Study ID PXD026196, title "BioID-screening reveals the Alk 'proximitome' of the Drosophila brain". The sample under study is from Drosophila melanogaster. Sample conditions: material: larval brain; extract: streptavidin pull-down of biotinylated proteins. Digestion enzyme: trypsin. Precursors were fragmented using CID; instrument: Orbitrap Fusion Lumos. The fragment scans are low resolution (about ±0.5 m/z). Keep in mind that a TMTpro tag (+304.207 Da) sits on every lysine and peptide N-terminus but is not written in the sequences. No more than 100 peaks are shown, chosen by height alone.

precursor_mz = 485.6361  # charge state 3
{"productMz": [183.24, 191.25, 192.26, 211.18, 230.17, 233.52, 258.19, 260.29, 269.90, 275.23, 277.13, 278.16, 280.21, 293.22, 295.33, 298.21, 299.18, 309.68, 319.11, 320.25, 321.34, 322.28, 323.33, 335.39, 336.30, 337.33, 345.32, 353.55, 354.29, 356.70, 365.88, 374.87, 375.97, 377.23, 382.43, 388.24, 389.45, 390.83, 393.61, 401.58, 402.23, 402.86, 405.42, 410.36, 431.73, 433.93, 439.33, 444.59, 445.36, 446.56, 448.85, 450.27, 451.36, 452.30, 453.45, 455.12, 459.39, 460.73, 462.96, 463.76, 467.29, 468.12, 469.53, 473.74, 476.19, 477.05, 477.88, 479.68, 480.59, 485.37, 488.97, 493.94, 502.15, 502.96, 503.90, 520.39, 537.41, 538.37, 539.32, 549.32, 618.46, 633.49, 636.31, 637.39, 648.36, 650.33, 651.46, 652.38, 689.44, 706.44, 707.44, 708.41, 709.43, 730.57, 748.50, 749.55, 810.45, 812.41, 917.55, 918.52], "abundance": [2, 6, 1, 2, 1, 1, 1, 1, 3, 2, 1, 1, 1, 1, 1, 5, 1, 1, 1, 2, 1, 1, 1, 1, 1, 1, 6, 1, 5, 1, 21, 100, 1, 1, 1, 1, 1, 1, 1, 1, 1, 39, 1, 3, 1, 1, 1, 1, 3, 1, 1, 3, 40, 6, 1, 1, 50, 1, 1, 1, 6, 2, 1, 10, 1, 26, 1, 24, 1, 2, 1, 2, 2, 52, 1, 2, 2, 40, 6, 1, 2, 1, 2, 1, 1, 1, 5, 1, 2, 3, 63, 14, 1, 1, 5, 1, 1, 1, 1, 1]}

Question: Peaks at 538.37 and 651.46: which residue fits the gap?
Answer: Gap of 113.09 observed, consistent with residue mass 113.08 for leucine or isoleucine (L/I).

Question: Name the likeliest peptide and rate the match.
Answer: LMSAPLSK (prob. 99%)

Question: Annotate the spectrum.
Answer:
269.90 → y2^2
345.32 → b4-18^2
354.29 → b4^2
365.88 → y4-18^2
374.87 → y4^2
402.86 → b5^2
410.36 → y5^2
450.27 → b6-18^2
451.36 → y1
452.30 → y1 iso1
459.39 → b6^2
479.68 → precursor-18^3
493.94 → b7-18^2
502.96 → b7^2
538.37 → y2
539.32 → y2 iso1
618.46 → b3-18
636.31 → b3
637.39 → b3 iso1
651.46 → y3
652.38 → y3 iso1
707.44 → b4
708.41 → b4 iso1
748.50 → y4
749.55 → y4 iso1